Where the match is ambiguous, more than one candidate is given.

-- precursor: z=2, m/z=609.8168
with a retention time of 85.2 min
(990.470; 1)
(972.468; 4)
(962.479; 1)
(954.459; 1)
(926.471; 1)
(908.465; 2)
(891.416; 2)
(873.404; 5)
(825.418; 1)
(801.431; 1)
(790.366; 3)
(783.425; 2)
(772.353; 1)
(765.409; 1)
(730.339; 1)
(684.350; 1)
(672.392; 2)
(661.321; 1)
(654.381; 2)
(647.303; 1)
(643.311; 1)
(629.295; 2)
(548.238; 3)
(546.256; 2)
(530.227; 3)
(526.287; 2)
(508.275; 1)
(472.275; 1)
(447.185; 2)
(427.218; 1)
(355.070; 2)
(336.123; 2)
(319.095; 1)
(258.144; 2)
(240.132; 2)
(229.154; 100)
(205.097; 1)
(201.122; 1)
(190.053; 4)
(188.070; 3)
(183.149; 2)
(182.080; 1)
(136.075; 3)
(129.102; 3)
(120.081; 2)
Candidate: [+42.0106]-M[+15.9949]EKTLETVPL
Confidence: 0.99
PTMs: acetylation on the N-terminus and oxidation on M1; Molecular formula: C53H91N11O19S; Precursor mass error: -1.9 ppm; Matched intensity: 77%; Protein's organism: Homo sapiens; Precursor neutral mass: 1217.619 Da; Residues the ladder does not order: P9-L10
Peak identities: b1 (190.05), internal TV (201.12), y2 (229.15), internal EK-H2O (240.13), internal EK (258.14), b2 (319.10), internal ETVP (427.22), b3 (447.19), internal EKTL (472.28), b4-H2O (530.23), b4 (548.24), b5-H2O (643.31), b5 (661.32), b6-H2O (772.35), b6 (790.37), b7-H2O (873.40), b7 (891.42), a8 (962.48), b8-H2O (972.47), b8 (990.47)

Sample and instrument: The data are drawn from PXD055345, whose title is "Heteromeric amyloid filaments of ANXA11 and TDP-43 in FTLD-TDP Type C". Organism: Homo sapiens. The sample: material: prefrontal cortex, sarkosyl-insoluble filament extract; clinical group: FTLD-TDP type C; extract: sarkosyl-insoluble, chymotrypsin digest; fraction: 1. Digested with chymotrypsin. Acquired on Q Exactive Plus with HCD.